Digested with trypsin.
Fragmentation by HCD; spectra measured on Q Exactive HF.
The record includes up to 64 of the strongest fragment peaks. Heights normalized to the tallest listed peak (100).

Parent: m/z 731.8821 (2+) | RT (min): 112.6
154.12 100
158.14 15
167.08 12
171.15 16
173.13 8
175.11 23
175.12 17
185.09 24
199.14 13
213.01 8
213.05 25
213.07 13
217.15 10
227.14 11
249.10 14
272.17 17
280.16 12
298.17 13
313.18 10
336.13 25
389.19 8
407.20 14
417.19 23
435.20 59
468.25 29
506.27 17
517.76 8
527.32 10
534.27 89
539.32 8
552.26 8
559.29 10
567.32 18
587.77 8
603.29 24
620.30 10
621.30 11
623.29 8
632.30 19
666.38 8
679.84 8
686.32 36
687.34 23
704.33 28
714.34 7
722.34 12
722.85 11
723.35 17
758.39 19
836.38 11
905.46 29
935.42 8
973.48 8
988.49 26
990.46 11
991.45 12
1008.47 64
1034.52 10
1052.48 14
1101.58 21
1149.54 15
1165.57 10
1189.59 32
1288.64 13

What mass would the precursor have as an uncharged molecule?
Applying (m/z − 1.00728) × 2 yields 1461.750 Da.

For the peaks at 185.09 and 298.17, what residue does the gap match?
A residue mass of 113.08, that of leucine or isoleucine (L/I), matches the observed gap of 113.08.

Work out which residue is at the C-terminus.
R (arginine).

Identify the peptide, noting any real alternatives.
  PSILM[Oxidation]FAQQQQR 99%

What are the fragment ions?
b2-H2O at 167.08, y1 at 175.12, b2 at 185.09, b3-H2O at 280.16, b3 at 298.17, y4 at 559.29, y5 at 687.34, parent-NH3++ at 723.35, y6 at 758.39, y7 at 905.46, y8-CH4SO at 988.49, y8 at 1052.48, y9-CH4SO at 1101.58, y9 at 1165.57, b11 at 1288.64